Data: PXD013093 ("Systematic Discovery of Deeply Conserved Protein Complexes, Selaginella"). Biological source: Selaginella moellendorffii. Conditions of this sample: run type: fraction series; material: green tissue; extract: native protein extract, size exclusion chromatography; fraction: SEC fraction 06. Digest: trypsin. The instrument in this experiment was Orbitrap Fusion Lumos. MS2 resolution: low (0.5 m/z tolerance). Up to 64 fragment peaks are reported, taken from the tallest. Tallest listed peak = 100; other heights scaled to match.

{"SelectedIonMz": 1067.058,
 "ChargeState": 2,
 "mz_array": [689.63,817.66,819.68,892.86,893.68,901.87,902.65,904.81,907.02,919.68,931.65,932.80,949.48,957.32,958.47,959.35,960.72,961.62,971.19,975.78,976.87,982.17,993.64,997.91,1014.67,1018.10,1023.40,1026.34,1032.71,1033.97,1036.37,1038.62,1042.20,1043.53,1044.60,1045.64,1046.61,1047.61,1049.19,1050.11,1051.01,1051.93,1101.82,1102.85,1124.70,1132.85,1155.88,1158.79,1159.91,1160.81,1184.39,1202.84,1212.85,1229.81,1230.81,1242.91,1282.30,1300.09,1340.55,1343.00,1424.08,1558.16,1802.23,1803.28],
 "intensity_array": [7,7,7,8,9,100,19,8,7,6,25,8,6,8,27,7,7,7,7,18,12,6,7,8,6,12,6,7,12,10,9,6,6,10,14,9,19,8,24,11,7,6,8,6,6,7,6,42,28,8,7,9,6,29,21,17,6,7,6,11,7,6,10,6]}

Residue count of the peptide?
Length: 20 residues.

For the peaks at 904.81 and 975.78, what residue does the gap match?
The residue matching the gap of 70.97 is alanine (A), residue mass 71.04.

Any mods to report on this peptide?
Nope.

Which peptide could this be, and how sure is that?
AFLPFSQLAGGLNQENLTGR
Confidence in the match: high, 99%

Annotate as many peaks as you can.
689.63 -> y6, 817.66 -> y7, 892.86 -> y17-H2O 2+, 901.87 -> y17 2+, 904.81 -> b8, 931.65 -> y8, 932.80 -> y8 M+1, 958.47 -> y18 2+, 975.78 -> b9, 976.87 -> b9 M+1, 1014.67 -> b10-H2O, 1032.71 -> b10, 1044.60 -> y9, 1045.64 -> y9 M+1, 1101.82 -> y10, 1102.85 -> y10 M+1, 1158.79 -> y11, 1159.91 -> y11 M+1, 1202.84 -> b12, 1212.85 -> y12-NH3, 1229.81 -> y12, 1230.81 -> y12 M+1, 1343.00 -> y13, 1802.23 -> y17, 1803.28 -> y17 M+1

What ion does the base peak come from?
m/z 901.87 is labelled y17 2+, which refers to the last 17 residues (PFSQLAGGLNQENLTGR), charge 2+.